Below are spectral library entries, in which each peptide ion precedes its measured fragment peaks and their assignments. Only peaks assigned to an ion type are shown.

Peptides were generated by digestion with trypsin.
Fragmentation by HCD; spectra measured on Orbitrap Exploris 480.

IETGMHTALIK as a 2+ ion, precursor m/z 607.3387
102.056	17	immonium E
110.072	30	immonium H
129.103	100	y1-H2O
130.087	22	y1-NH3
147.114	48	y1
215.141	70	a2
243.135	46	b2
260.198	12	y2
435.751	12	y8(2+)
477.266	13	y9-H2O(2+)
486.273	61	y9(2+)
541.790	30	y10-H2O(2+)
545.370	14	y5
550.796	20	y10(2+)
682.430	21	y6
823.388	18	b8-H2O
841.385	26	b8
870.489	25	y8
954.476	33	b9
971.537	78	y9
1067.550	10	b10
1100.592	19	y10
Estimated probability: 99%

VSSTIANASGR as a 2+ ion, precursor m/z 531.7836
157.134	2	internal-IA-CO
158.093	1	y1-NH3
159.114	19	a2
161.093	2	internal-ST-CO
169.098	6	b2-H2O
171.077	3	internal-ST-H2O
175.120	5	y1
185.131	1	internal-IA
187.109	21	b2
189.088	3	internal-ST
197.129	2	internal-TI-H2O
215.139	2	internal-TI
232.140	3	y2
256.131	8	b3-H2O
258.110	5	internal-SST-H2O
276.118	2	internal-SST
319.175	7	y3
344.689	2	y7(2+)
357.178	13	b4-H2O
375.189	2	b4
386.209	3	y8-H2O(2+)
389.205	3	internal-SSTI
390.212	9	y4
429.728	4	y9-H2O(2+)
487.227	3	y5-NH3
504.255	32	y5
558.265	5	y6-NH3
575.292	100	y6
688.378	36	y7
789.426	23	y8
858.445	2	y9-H2O
876.459	46	y9
945.475	4	y10-H2O
963.491	28	y10
Estimated probability: 99%

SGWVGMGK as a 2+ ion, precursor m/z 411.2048
104.054	4	immonium M
117.067	18	a2
129.103	14	y1-H2O
130.087	3	y1-NH3
145.062	16	b2
147.114	7	y1
159.093	100	immonium W
186.125	9	y2-H2O
187.108	2	y2-NH3
204.135	39	y2
216.114	5	internal-GW-CO
244.109	11	internal-GW
246.094	1	internal-GMG
258.162	11	internal-WV-CO
286.158	3	internal-WV
288.142	1	internal-VGM
330.664	11	y6-NH3(2+)
331.139	21	b3
335.176	13	y3
339.178	2	y6(2+)
343.180	2	internal-GWV
392.198	71	y4
400.201	2	internal-GWVG
430.210	1	b4
491.267	78	y5
660.320	2	y6-NH3
677.347	22	y6
734.370	16	y7
Estimated probability: 99%

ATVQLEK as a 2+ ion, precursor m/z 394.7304
101.072	16	immonium Q
129.103	95	y1-H2O
130.087	36	y1-NH3
145.098	62	a2
147.114	59	y1
173.094	37	b2
258.149	16	y2-H2O
276.156	18	y2
389.241	42	y3
499.290	25	y4-H2O
500.279	29	y4-NH3
517.296	48	y4
616.370	100	y5
717.421	29	y6
Estimated probability: 99%

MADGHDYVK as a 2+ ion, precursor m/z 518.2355
104.053	58	immonium M
110.072	100	immonium H
129.103	28	y1-H2O
130.088	27	y1-NH3
147.114	39	y1
175.091	45	a2
203.086	15	b2
246.183	5	y2
318.113	5	b3
359.682	6	y6(2+)
409.248	7	y3
417.195	11	y7(2+)
425.142	11	internal-DGHD
452.714	21	y8(2+)
524.273	10	y4
627.221	9	b6
661.333	7	y5
718.355	22	y6
790.287	14	b7
833.383	42	y7
904.421	40	y8
Estimated probability: 99%